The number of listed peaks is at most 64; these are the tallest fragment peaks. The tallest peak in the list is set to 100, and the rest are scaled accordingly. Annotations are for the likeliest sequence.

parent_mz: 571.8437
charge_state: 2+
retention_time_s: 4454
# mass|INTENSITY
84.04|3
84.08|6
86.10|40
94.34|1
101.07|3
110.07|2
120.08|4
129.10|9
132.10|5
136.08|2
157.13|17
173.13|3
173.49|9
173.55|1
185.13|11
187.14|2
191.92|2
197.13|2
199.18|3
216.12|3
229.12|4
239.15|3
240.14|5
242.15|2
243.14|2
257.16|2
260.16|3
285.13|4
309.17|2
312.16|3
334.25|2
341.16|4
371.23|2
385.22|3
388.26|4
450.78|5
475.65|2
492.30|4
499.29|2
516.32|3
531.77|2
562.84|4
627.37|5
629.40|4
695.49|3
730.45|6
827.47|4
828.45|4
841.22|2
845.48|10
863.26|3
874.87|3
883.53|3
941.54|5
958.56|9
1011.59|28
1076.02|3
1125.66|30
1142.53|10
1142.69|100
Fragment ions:
mz,ion
132.10,y1
260.16,y2
388.26,y3
516.32,y4
629.40,y5
730.45,y6
845.48,y7
958.56,y8
185.13,b2
627.37,b6
883.53,b8
1011.59,b9
242.15,y2-H2O
243.14,y2-NH3
371.23,y3-NH3
499.29,y4-NH3
827.47,y7-H2O
828.45,y7-NH3
941.54,y8-NH3
157.13,a2
562.84,p-H2O++
1142.69,p
385.22,int. QKQ
84.04,Imm-Q-NH3
84.08,Imm-K-NH3
86.10,Imm-L/I
101.07,Imm-Q
Top hit: ALIDTIQKQL, probability 0.99
Modified residues: none; Monoisotopic mass: 1141.6707 Da; Mass error: +1.9 ppm; Cleavages seen: 8 of 9

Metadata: The sample comes from Homo sapiens. Conditions of this sample: run type: fraction series; strain: SK-N-MC expressing HLA-A*02:01; material: cells; health: Ewing sarcoma; treatment: untreated; extract: HLA class I peptides (bb7.2 immunoprecipitation); fraction: 3. Protease treatment was omitted before the peptides were measured. Acquisition was done on Orbitrap Fusion.